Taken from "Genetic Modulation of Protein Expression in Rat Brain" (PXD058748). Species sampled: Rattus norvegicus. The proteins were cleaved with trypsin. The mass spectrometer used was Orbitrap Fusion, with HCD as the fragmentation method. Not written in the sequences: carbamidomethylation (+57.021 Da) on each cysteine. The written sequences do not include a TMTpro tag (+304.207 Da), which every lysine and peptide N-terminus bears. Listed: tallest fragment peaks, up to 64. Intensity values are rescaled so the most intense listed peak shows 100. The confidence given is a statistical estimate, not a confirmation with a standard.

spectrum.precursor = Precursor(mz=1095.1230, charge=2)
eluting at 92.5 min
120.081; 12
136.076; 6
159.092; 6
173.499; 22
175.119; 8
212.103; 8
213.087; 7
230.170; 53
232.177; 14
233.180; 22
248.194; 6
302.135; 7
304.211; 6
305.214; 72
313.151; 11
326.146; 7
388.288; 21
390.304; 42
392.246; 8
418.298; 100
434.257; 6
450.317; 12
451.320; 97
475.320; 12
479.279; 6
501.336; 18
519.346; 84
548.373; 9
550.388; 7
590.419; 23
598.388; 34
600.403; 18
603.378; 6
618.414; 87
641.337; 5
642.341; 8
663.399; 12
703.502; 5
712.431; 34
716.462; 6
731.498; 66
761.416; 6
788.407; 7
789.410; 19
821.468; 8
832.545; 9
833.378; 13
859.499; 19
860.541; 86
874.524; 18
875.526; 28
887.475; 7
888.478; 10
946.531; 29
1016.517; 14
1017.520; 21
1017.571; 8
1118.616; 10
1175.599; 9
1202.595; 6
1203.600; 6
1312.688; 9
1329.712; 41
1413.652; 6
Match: LTVLEPNTASFNFK
Estimated probability: 99%
PTMs: only the fixed ones
Matched intensity: 67%
Cleavages seen: 12 of 13
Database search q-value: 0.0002
Protein match: Phosphatidylinositol-3,5-bisphosphate 3-phosphatase MTMR6 (Mtmr6, A0A0G2JXT6)
Organism: Rattus norvegicus
Neutral mass: 2188.231 Da
Residues whose order the peaks leave open: P6-N7
Fragment ions: [(120.081, "immonium F"), (212.103, "int. PN"), (305.214, "intact tag"), (313.151, "int. PNT"), (390.304, "a1"), (418.298, "b1"), (451.320, "y1"), (501.336, "b2-H2O"), (519.346, "b2"), (590.419, "a3"), (598.388, "y2"), (600.403, "b3-H2O"), (618.414, "b3"), (703.502, "a4"), (712.431, "y3"), (731.498, "b4"), (832.545, "a5"), (859.499, "y4"), (860.541, "b5"), (946.531, "y5"), (1017.571, "y6"), (1118.616, "y7"), (1312.688, "y9-NH3"), (1329.712, "y9")]